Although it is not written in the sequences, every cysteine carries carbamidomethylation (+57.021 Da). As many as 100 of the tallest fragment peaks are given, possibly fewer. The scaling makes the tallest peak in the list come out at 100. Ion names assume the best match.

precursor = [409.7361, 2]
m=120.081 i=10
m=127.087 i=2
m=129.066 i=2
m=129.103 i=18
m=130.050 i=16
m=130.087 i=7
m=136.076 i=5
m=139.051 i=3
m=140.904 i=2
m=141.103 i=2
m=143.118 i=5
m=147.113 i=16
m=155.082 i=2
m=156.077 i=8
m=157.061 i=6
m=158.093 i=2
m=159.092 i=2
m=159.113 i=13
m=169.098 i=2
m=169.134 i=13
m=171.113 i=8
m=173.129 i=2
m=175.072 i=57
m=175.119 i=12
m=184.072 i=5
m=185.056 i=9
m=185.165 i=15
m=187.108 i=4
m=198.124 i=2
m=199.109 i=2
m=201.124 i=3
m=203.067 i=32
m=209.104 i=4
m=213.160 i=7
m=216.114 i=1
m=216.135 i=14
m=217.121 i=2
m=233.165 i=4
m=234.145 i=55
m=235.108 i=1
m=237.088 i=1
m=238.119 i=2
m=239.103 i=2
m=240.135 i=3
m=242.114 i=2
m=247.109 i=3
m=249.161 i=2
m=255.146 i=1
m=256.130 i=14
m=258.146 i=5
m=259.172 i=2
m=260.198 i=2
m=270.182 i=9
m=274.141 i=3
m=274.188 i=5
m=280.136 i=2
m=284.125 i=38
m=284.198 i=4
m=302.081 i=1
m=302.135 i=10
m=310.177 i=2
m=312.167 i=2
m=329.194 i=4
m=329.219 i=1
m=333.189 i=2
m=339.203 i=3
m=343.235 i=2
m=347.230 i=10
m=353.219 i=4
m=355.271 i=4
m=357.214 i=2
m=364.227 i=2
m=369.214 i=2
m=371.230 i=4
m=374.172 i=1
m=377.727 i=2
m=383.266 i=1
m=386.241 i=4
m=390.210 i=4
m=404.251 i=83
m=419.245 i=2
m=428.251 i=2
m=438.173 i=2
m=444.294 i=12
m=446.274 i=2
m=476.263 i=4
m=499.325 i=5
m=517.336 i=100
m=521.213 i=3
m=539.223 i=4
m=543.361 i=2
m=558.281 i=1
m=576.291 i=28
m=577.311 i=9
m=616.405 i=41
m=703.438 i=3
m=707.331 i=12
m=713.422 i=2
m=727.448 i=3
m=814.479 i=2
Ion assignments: 147.113 (y1 +K); 260.198 (y2 +L); 517.336 (y4 +EK); 259.172 (y4++); 616.405 (y5 +V); 703.438 (y6 +S); 203.067 (b2 +DS); 302.135 (b3 +V); 129.103 (y1-H2O); 130.087 (y1-NH3); 499.325 (y4-H2O); 185.056 (b2-H2O); 284.125 (b3-H2O); 175.072 (a2); 274.141 (a3); 339.203 (int(VEK-H2O)); 353.219 (int(EKL-H2O)); 357.214 (int(VEK)); 371.230 (int(EKL))
Top candidate: DSVEKLK, 45%; or DSVEKIK, 45%
The sequence fits with Ile and with Leu.
Neutral mass: 817.458 Da

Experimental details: Origin (species): Homo sapiens. The sample: strain: A375 melanoma cell line; material: cells; extract: streptavidin enrichment of biotinylated proteins. For digestion, trypsin was used. The fragmentation method was HCD, and the measurements were made on Q Exactive.